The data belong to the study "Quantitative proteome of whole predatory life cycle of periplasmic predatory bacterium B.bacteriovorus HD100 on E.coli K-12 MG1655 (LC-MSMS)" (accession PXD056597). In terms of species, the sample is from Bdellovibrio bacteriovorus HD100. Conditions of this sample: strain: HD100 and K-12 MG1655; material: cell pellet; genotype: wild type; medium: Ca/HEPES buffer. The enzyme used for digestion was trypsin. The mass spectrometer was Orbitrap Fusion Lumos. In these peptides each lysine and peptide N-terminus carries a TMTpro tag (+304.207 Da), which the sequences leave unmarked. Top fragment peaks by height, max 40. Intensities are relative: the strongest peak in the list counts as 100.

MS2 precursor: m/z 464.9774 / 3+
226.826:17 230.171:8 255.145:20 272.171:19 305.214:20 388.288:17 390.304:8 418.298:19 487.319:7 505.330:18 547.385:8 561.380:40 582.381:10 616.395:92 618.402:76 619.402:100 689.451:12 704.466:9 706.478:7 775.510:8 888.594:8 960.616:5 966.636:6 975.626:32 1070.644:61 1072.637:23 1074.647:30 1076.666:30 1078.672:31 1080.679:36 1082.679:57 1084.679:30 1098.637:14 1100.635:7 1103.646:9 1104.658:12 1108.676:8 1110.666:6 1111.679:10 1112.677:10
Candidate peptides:
#1 ISLAKPR (99%)
Modifications: only the fixed ones | Chemical formula: C51[13C]14H115N13[15N]4O15 | Mass error: -0.4 ppm | Share of listed intensity explained: 23% | Bonds covered: 5 of 6 | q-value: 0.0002 | Neutral mass: 1391.910 Da | Order not shown by the fragments: P6-R7
Annotation: 255.145 [y2-NH3+], 272.171 [y2+], 305.214 [tag ion], 390.304 [a1+], 418.298 [b1+], 487.319 [b2-H2O+], 505.330 [b2+], 561.380 [b5++], 689.451 [b4+], 704.466 [int SLAK], 775.510 [y4+], 888.594 [y5+], 975.626 [y6+]